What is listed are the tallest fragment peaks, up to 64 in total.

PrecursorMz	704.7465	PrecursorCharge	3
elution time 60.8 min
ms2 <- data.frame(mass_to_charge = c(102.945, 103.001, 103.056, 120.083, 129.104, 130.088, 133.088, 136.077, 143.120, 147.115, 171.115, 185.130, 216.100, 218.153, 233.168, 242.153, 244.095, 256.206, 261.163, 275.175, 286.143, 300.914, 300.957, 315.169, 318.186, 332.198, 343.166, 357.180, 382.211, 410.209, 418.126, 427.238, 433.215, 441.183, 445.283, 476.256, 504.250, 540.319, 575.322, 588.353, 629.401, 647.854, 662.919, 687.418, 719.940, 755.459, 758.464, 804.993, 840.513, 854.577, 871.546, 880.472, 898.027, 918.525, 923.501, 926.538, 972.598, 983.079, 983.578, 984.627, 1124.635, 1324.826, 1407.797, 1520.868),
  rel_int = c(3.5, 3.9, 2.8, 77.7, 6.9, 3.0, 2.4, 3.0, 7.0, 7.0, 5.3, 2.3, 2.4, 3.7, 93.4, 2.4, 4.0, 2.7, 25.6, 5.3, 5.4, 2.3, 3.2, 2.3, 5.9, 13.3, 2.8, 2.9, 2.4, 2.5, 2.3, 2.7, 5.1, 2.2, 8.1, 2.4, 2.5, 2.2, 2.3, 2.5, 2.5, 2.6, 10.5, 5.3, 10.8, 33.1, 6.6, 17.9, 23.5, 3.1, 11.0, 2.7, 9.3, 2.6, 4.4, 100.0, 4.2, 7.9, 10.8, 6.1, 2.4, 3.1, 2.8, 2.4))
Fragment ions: 147.115 = y1 +K, 218.153 = y2 +A, 275.175 = y3 +G, 332.198 = y4 +G, 445.283 = y5 +I, 629.401 = y7 +AI, 972.598 = y10 +PFV, 1324.826 = y13 +PVR, 662.919 = y13^2+, 719.940 = y14^2+ +N, 755.459 = y15^2+ +A, 804.993 = y16^2+ +V, 840.513 = y17^2+ +A, 898.027 = y18^2+ +D, 926.538 = y19^2+ +G, 983.079 = y20^2+ +L, 261.163 = b2 +FL, 318.186 = b3 +G, 433.215 = b4 +D, 504.250 = b5 +A, 129.104 = y1-H2O, 130.088 = y1-NH3, 315.169 = y4-NH3, 233.168 = a2, 476.256 = a5, 143.120 = int. LG-CO, 171.115 = int. LG, 185.130 = int. AI, 242.153 = int. AVA, 244.095 = int. GDA, 286.143 = int. LGD, 343.166 = int. GDAV, 357.180 = int. LGDA, 382.211 = int. VANP, 120.083 = immonium F, 983.578 = y20^2+ iso1
Possible sequences: {"FLGDAVANPVRPFVAIIGGAK": "99%"}
Elemental formula: C99H158N26O25 | Monoisotopic mass: 2111.1891 Da | Precursor mass error: +13.5 ppm | Matched intensity: 85% | Order not shown by the fragments: P9-R11, P12-V14, A15-I16

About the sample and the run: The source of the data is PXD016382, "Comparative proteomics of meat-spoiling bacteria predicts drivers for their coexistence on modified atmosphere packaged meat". The sample: material: bacterial cells; medium: meat simulation medium; time: exponential growth phase. Cleaved with trypsin. Setup: Q Exactive HF-X, HCD.